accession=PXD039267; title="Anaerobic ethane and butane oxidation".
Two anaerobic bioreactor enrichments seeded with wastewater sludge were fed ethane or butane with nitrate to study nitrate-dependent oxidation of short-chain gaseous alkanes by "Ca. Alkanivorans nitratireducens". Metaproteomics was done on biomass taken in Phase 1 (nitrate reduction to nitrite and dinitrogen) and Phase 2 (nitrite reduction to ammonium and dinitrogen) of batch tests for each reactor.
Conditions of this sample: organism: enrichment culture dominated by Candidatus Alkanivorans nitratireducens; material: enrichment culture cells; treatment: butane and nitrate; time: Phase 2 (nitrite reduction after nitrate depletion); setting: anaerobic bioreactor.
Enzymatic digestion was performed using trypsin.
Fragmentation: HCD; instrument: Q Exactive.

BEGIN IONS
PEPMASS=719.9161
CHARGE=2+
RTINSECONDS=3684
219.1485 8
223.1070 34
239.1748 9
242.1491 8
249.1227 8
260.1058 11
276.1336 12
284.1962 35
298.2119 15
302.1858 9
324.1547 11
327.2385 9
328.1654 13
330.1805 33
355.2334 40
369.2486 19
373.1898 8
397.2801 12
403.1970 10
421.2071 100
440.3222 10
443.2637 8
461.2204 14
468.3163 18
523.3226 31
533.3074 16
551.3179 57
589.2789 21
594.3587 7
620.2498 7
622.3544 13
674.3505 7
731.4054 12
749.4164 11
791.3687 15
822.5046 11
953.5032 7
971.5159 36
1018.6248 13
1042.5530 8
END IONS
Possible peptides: {"VAILAPLSGPVPTFG": 0.99}
Chemical formula: C69H111N15O18
Monoisotopic mass: 1437.8232 Da
Bond coverage: 8 of 14
Peptide ends: one end was not made by the enzyme
Order not fixed by the main ion series: V1-I3, P6-S8, P10-V11, F14-G15
Ions assigned: 223.1070 -> y2, 324.1547 -> y3, 421.2071 -> y4, 674.3505 -> y7, 971.5159 -> y10, 1042.5530 -> y11, 284.1962 -> b3, 397.2801 -> b4, 468.3163 -> b5, 822.5046 -> b9, 1018.6248 -> b11, 403.1970 -> y4-H2O, 953.5032 -> y10-H2O, 440.3222 -> a5, 249.1227 -> internal-TF, 298.2119 -> internal-AIL, 369.2486 -> internal-AILA, 551.3179 -> internal-PLSGPV